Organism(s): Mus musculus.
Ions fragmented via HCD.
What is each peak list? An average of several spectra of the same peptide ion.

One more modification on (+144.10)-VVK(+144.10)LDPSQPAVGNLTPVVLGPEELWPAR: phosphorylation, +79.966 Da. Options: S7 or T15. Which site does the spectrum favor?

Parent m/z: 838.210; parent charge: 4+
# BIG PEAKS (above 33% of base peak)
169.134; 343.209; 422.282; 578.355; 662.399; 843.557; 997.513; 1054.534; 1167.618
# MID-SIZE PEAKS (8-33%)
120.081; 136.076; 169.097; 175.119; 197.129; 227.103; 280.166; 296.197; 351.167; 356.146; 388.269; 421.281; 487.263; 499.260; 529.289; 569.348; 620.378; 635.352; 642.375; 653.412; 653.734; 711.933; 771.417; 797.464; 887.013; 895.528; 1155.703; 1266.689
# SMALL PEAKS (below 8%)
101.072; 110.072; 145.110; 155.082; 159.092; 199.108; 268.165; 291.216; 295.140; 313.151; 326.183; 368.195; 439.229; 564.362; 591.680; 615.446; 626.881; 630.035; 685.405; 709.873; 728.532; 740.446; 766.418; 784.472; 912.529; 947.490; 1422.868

Result: site T15, (+144.10)-VVK(+144.10)LDPSQPAVGNLT(+79.97)PVVLGPEELWPAR. Compatible with b(8)^2+ at 578.355, b(10)^2+ at 662.399 and b(8) at 1155.703: T15. Not compatible: S7.

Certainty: 99%
Peak labels: 101.072 imm Q, 145.110 intact tag, 155.082 int(GP), 159.092 imm W, 169.097 int(PA), 169.134 int(PV-CO), 175.119 y(1), 197.129 int(PV), 199.108 int(PE-CO), 227.103 int(PE), 268.165 int(PAV), 295.140 int(PSQ-H2O), 296.197 int(PVV), 313.151 int(PSQ), 326.183 y(3)-NH3, 343.209 y(3), 356.146 int(PEE), 422.282 b(5)^2+, 439.229 int(PAVGN), 499.260 y(8)^2+, 529.289 y(4), 569.348 b(8)-H2O^2+, 578.355 b(8)^2+, 615.446 b(3), 626.881 b(9)^2+, 642.375 y(5), 662.399 b(10)^2+, 711.933 b(11)^2+, 728.532 b(4), 740.446 b(12)^2+, 771.417 y(6), 797.464 b(13)^2+, 843.557 b(5), 895.528 b(15)-H3PO4^2+, 997.513 y(8), 1054.534 y(9), 1155.703 b(8), 1167.618 y(10), 1266.689 y(11), 1422.868 b(11)